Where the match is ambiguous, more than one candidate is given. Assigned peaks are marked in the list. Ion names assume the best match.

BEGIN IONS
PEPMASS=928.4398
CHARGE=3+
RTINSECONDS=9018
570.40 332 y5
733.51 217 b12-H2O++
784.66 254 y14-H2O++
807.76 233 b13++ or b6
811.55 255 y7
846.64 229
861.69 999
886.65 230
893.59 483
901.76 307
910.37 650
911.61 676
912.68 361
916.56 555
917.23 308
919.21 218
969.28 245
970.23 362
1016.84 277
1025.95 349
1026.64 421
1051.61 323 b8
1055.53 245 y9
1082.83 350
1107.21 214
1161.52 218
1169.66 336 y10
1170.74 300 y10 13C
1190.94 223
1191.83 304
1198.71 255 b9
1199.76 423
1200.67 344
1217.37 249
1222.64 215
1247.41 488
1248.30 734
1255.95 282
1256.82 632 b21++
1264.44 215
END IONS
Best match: YWSLKEDEFLGN[Deamidated]MNEDQLNALPR (prob. 35%); else YWSLKEDEFLGNMN[Deamidated]EDQLNALPR (prob. 25%); else YWSLKEDEFLGNMNEDQLNALPR as its M+1 isotope (prob. 20%)

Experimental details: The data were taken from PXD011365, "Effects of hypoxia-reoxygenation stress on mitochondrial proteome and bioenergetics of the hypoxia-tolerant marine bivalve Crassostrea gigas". Taxonomy: Magallana gigas. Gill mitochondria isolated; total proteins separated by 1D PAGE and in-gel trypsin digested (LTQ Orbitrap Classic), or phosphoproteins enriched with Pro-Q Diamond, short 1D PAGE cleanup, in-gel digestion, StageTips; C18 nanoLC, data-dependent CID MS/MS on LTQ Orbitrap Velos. Sample conditions: material: gill mitochondria; extract: phosphoprotein-enriched mitochondrial proteins. Protein digestion was performed with trypsin. Fragmentation was done with CID. Fragment masses are of low resolution, good to about 0.5 m/z.